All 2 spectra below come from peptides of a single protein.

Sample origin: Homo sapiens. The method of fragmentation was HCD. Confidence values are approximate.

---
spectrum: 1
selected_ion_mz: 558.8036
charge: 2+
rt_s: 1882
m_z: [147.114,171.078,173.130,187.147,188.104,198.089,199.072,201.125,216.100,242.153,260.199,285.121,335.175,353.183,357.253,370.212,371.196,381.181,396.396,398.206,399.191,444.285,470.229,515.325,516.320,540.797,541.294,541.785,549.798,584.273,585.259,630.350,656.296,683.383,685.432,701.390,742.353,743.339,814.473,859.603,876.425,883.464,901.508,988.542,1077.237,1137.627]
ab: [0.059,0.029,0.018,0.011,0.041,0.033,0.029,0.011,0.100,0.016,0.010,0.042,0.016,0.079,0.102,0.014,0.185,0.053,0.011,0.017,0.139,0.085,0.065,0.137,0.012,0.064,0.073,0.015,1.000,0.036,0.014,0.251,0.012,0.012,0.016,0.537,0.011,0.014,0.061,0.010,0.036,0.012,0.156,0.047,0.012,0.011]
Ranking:
#1 QSSIADASPIK - confident
What each peak is: 147.114 y1, 260.199 y2, 357.253 y3, 444.285 y4, 515.325 y5, 630.350 y6, 701.390 y7, 814.473 y8, 901.508 y9, 988.542 y10, 216.100 b2, 683.383 y7-H2O, 198.089 b2-H2O, 199.072 b2-NH3, 285.121 b3-H2O, 398.206 b4-H2O, 399.191 b4-NH3, 470.229 b5-NH3, 584.273 b6-H2O, 585.259 b6-NH3, 656.296 b7-NH3, 188.104 a2, 549.798 precursor-H2O++, 173.130 int. SI-CO, 201.125 int. SI, 371.196 int. IADA

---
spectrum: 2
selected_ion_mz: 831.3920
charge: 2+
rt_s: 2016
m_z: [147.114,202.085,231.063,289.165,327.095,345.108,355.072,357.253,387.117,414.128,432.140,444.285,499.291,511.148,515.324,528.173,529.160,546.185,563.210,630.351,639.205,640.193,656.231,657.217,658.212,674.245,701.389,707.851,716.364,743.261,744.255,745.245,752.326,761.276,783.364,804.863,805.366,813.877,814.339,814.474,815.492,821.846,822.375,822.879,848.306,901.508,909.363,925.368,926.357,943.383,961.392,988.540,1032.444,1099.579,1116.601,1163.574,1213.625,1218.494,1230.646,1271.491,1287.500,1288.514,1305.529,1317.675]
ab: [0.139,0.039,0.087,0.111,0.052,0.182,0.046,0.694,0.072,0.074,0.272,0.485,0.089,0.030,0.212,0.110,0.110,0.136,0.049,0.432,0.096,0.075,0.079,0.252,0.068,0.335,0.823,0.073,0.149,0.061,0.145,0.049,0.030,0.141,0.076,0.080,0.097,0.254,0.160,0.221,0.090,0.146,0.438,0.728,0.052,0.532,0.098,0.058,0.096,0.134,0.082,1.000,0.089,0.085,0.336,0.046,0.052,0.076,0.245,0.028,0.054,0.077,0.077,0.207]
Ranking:
#1 DDNSNQSSIADASPIK - confident
What each peak is: 147.114 y1, 357.253 y3, 444.285 y4, 515.324 y5, 630.351 y6, 701.389 y7, 814.474 y8, 901.508 y9, 988.540 y10, 1116.601 y11, 1230.646 y12, 1317.675 y13, 716.364 y14++, 231.063 b2, 345.108 b3, 432.140 b4, 546.185 b5, 674.245 b6, 761.276 b7, 848.306 b8, 961.392 b9, 1218.494 b12, 1305.529 b13, 1099.579 y11-NH3, 1213.625 y12-NH3, 707.851 y14-NH3++, 327.095 b3-H2O, 414.128 b4-H2O, 528.173 b5-H2O, 529.160 b5-NH3, 656.231 b6-H2O, 657.217 b6-NH3, 743.261 b7-H2O, 744.255 b7-NH3, 943.383 b9-H2O, 1288.514 b13-NH3, 822.879 precursor-NH3++, 202.085 int. NS

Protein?
B-cell CLL/lymphoma 7 protein family member A (BCL7A, Q4VC05).

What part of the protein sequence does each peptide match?
DDNSNQSSIADASPIK (91-106), QSSIADASPIK (96-106).

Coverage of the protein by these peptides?
16 of 210 residues, which is 8%.